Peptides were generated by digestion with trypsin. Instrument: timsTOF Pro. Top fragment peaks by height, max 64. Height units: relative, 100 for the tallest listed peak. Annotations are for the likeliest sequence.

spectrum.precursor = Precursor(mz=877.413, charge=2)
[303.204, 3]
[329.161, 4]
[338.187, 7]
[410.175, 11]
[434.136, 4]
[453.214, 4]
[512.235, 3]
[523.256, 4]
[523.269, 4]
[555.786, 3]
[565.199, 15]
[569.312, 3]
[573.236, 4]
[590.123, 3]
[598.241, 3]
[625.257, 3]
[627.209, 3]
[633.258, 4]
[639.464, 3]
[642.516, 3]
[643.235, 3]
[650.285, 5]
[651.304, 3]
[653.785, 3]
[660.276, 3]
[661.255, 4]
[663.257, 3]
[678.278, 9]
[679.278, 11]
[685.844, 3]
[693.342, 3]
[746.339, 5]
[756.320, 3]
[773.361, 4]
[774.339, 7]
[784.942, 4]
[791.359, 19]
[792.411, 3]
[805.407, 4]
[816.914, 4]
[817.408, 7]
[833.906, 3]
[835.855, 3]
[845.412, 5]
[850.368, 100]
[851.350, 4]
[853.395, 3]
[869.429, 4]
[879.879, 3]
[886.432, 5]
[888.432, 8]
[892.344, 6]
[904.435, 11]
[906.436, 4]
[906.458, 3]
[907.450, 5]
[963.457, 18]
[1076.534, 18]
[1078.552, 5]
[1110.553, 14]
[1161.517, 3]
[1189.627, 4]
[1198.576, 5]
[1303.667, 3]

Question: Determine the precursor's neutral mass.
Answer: The expression (m/z − 1.00728) × 2 evaluates to 1752.811 Da.

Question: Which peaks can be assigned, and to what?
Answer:
| m/z | ion |
|---|---|
| 338.19 | y2 |
| 453.21 | y3 |
| 565.20 | b5 |
| 625.26 | y5 |
| 650.29 | a6 |
| 660.28 | b6-H2O |
| 661.26 | b6-NH3 |
| 678.28 | b6 |
| 773.36 | b7-H2O |
| 774.34 | b7-NH3 |
| 791.36 | b7 |
| 833.91 | y14 2+ |
| 845.41 | p-CH4SO 2+ |
| 850.37 | y7 |
| 886.43 | b8-H2O |
| 904.44 | b8 |
| 963.46 | y8 |
| 1076.53 | y9 |
| 1189.63 | y10 |
| 1303.67 | y11 |

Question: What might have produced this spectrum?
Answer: SSEM(+15.99)NILIPQDGDYR
Estimated probability: 99%